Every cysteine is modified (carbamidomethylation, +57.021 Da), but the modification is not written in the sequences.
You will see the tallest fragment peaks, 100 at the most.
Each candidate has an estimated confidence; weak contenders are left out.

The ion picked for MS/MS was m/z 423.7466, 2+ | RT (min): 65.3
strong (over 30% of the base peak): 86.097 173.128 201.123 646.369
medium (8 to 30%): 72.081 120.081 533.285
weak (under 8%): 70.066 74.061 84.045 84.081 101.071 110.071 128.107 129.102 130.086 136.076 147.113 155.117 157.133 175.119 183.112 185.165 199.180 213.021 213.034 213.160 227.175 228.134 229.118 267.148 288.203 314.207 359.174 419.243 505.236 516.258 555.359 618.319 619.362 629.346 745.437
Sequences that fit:
1. TVLNMLR, 99%
Modifications: none
Formula: C36H67N11O10S
Mass error: -0.8 ppm
Share of listed intensity explained: 80%
Cleavages seen: 6 of 6
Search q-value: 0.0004
Protein: 4-nitrophenylphosphatase (CNAG_03957, J9VGF3)
Residues: 42-48
Taxon: Cryptococcus neoformans
Observed mass: 845.479 Da
Peaks accounted for:
- V immonium, 72.081
- a(1), 74.061
- L/I immonium, 86.097
- a(2), 173.128
- y(1), 175.119
- b(2)-H2O, 183.112
- VL-CO internal, 185.165
- b(2), 201.123
- VL internal, 213.160
- LN internal, 228.134
- y(4)++, 267.148
- y(2), 288.203
- b(3), 314.207
- LNM internal, 359.174
- y(3), 419.243
- y(4)-NH3, 516.258
- y(4), 533.285
- y(5)-NH3, 629.346
- y(5), 646.369
- y(6), 745.437

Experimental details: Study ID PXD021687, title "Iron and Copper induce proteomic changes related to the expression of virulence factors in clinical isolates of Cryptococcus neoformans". Species of origin: Cryptococcus neoformans VNI. Digestion of the proteins employed trypsin. Acquisition instrument: Q Exactive HF.